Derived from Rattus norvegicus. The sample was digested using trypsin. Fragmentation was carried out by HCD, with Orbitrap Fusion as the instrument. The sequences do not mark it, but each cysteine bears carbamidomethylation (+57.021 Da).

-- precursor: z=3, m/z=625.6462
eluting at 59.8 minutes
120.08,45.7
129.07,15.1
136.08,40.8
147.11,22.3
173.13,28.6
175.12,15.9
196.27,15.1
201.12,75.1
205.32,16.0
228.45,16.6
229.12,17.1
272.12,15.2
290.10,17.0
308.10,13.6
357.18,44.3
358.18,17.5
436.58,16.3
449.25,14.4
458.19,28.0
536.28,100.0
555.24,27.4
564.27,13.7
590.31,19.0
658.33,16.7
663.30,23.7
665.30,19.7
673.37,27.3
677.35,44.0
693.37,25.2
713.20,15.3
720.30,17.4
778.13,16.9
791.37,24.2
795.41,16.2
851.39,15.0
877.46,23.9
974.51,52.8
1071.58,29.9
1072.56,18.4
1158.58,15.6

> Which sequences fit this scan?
{"DIQMTQSPPSLSASLGDK": "99%"}

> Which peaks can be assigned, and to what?
147.11: y1; 201.12: a2; 229.12: b2; 357.18: b3; 536.28: y11(2+); 590.31: y6; 677.35: y7; 877.46: y9; 974.51: y10; 1071.58: y11; 1158.58: y12

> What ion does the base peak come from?
Ion: y11(2+). m/z: 536.28. Corresponds to the last 11 residues (PPSLSASLGDK), charge 2+.

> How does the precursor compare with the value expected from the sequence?
The calculated value is m/z 625.6437, and the resulting error is +4.1 ppm.